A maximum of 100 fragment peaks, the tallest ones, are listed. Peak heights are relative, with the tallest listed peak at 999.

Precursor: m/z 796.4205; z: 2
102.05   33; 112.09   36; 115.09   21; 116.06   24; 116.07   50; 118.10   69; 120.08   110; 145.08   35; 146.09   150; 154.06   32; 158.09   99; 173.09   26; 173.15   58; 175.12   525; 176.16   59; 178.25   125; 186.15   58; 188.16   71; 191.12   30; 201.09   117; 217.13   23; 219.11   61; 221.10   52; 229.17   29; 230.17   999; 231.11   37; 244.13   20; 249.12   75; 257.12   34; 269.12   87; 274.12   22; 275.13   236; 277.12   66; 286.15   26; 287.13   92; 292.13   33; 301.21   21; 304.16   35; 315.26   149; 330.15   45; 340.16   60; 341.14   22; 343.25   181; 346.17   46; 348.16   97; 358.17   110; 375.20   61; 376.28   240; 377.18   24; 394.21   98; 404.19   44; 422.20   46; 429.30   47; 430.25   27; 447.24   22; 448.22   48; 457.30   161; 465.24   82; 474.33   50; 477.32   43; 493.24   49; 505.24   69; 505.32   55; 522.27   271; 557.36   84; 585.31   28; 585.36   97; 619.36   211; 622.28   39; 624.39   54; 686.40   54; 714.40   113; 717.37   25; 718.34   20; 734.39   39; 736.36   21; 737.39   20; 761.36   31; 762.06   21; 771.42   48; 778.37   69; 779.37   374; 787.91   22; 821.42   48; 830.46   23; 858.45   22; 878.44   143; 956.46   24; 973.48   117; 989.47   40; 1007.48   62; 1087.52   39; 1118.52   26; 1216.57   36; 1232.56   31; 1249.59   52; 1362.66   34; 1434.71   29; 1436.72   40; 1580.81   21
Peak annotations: 230.17 [whole tag]; 376.28 [y(1)]; 619.36 [y(3)]; 343.25 [b(1)]; 457.30 [b(2)]; 315.26 [a(1)]; 878.44 [y(6)]; 973.48 [b(7)]; 714.40 [b(4)]; 585.36 [b(3)]; 557.36 [a(3)]; 1007.48 [y(7)]; 505.32 [y(2)]; 686.40 [a(4)]; 1249.59 [y(9)]; 771.42 [b(5)]; 821.42 [y(5)]; 429.30 [a(2)]; 989.47 [y(7)-H2O]; 1087.52 [b(8)]; 734.39 [y(4)]; 1216.57 [b(9)]; 102.05 [imm(E)]; 1232.56 [y(9)-NH3]; 1118.52 [y(8)-NH3]; 717.37 [y(4)-NH3]; 956.46 [b(7)-NH3]; 830.46 [a(6)]; 858.45 [b(6)]; 787.91 [parent-NH3++]
Match: [+229.1629]-LNQEGSDNEK[+229.1629], secure
Modifications: a TMT 6/10/11-plex tag on the N-terminus and a TMT 6/10/11-plex tag on K10
Theoretical neutral mass: 1590.8255 Da
Precursor mass error: +0.6 ppm
Taxon: Homo sapiens
Measured neutral mass: 1590.826 Da
Order not shown by the fragments: none

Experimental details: Source organism: Homo sapiens. Sample details: material: secretome (cell culture supernatant). Digest: trypsin. Instrument | Q Exactive.